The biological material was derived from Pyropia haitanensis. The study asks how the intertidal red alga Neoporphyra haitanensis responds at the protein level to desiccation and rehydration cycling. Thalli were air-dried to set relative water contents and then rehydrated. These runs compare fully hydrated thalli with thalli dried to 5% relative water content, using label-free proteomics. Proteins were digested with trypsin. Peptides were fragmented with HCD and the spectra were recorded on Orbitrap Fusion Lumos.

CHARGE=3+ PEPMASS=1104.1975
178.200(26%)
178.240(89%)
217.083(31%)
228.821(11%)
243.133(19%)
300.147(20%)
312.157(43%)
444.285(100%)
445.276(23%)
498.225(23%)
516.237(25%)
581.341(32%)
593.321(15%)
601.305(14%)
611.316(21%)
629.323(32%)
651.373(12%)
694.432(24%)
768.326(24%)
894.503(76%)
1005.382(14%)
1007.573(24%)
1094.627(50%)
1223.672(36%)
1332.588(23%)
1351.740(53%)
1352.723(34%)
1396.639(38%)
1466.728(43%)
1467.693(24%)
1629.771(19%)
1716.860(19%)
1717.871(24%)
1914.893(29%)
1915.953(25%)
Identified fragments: {"y4": 444.285, "y5": 581.341, "y6": 694.432, "y8": 894.503, "y9": 1007.573, "y10": 1094.627, "y11": 1223.672, "y13": 1351.740, "y14": 1466.728, "y16": 1716.860, "b2": 217.083, "b5": 516.237, "b6": 629.323, "b12": 1396.639, "b3-18": 312.157, "b5-18": 498.225, "b6-18": 611.316, "internal IE": 243.133, "y16 13C": 1717.871}
Call: DTIEGLVDYM(ox)KDPTSYDGAESIAELHPSIK, high
Modified residues: oxidation on M10; Molecular formula: C144H224N34O53S; Precursor mass error: +3.3 ppm; Explained intensity: 64%; Bonds covered: 14 of 29; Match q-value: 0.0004; Observed mass: 3309.571 Da; Stretches of unproven order: D1-T2, I3-G5, V7-D12, P13-T14, S15-Y16, G18-A19, A23-E24, P27-K30